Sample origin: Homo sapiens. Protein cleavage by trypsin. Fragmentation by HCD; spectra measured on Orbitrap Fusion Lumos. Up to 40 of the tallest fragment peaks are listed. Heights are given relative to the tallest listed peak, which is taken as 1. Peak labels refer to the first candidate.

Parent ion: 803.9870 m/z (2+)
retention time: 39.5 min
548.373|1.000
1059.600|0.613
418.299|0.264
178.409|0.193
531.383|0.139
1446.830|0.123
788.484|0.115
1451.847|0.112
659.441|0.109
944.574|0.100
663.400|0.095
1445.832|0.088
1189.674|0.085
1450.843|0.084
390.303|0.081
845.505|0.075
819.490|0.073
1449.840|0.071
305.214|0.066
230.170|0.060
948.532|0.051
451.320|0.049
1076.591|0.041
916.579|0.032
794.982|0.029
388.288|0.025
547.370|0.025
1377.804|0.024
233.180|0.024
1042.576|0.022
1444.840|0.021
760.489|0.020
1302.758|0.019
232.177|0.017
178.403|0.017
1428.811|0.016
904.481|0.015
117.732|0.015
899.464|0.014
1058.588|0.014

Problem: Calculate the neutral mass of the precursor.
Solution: 1605.959 Da, obtained as 2 × (m/z − 1.00728).

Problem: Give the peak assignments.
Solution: 451.320 -> y(1), 548.373 -> y(2), 663.400 -> y(3), 819.490 -> y(5), 948.532 -> y(6), 1076.591 -> y(7), 1189.674 -> y(8), 418.299 -> b(1), 531.383 -> b(2), 659.441 -> b(3), 788.484 -> b(4), 845.505 -> b(5), 944.574 -> b(6), 1059.600 -> b(7), 1058.588 -> y(7)-H2O, 1042.576 -> b(7)-NH3, 390.303 -> a(1), 760.489 -> a(4), 916.579 -> a(6), 794.982 -> p-H2O(2+), 305.214 -> whole tag

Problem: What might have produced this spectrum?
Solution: (tmtpro)-ILQEGVDPK(tmtpro) [0.99]

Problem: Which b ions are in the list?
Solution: b1, b2, b3, b4, b5, b6 and b7.

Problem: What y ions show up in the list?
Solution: y1, y2, y3, y5, y6, y7 and y8.

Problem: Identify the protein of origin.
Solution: Trifunctional enzyme subunit alpha, mitochondrial (HADHA, P40939), residues 561 to 569.